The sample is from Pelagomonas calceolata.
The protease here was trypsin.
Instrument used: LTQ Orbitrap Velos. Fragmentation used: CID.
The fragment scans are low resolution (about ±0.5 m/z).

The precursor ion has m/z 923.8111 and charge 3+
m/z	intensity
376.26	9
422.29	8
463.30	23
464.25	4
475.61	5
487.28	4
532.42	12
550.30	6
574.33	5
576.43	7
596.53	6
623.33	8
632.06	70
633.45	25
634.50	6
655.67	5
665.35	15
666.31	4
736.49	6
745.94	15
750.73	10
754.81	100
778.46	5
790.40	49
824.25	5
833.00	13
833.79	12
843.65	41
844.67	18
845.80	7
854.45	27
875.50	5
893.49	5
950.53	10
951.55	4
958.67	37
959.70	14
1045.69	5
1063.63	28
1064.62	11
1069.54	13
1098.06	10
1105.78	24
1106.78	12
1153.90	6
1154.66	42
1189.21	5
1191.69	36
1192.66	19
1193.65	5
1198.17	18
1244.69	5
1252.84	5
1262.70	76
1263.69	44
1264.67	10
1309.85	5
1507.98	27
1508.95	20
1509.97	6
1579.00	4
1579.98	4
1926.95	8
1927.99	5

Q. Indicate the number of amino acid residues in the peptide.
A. Length: 23 residues.

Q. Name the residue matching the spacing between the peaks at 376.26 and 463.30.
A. The peaks are 87.04 apart, matching serine (S) with residue mass 87.03.

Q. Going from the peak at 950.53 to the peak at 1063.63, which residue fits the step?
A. gap=113.10; residue=leucine or isoleucine (L/I); residue mass=113.08

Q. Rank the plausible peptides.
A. (tmt)-ADASGM(ox)DGIQAPTGFFDPLGLSK(tmt) - 0.99

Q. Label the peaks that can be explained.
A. y12 2+ at 754.81; b11 at 1262.70; b11 2+ at 632.06; y13 2+ at 790.40; b11 iso1 at 1263.69; y6 at 843.65; y7 at 958.67; b10 at 1191.69; b9 at 1063.63; y14 2+ at 854.45; y12 at 1507.98; y4 at 633.45; y8 at 1105.78; y2 at 463.30; y12 iso1 at 1508.95; b10 iso1 at 1192.66; y6 iso1 at 844.67; y7 iso1 at 959.70; b15 2+ at 833.00; y8 iso1 at 1106.78; b9 2+ at 532.42; b9 iso1 at 1064.62; b8 at 950.53; b14-H2O 2+ at 750.73; y1 at 376.26; b17 at 1926.95; y6 2+ at 422.29; y3 at 576.43; y4 iso1 at 634.50; b9-H2O at 1045.69; b17 iso1 at 1927.99; b11-H2O at 1244.69; b7-H2O at 875.50; b7 at 893.49; y10 at 1309.85; y10 2+ at 655.67; y9 at 1252.84; b6 at 778.46; b4 at 574.33; b8 iso1 at 951.55; b3 at 487.28; y2 iso1 at 464.25; y13 at 1579.00; y13 iso1 at 1579.98

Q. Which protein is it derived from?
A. Plastid light harvesting protein (PCAL00307_LOCUS13527, A0A6S8VKR7), residues 31 to 53 (shared; other genes: 1).

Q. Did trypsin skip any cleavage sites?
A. Zero missed sites.

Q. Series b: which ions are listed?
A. b3, b4, b6, b7, b8, b9, b10, b11, b15 and b17.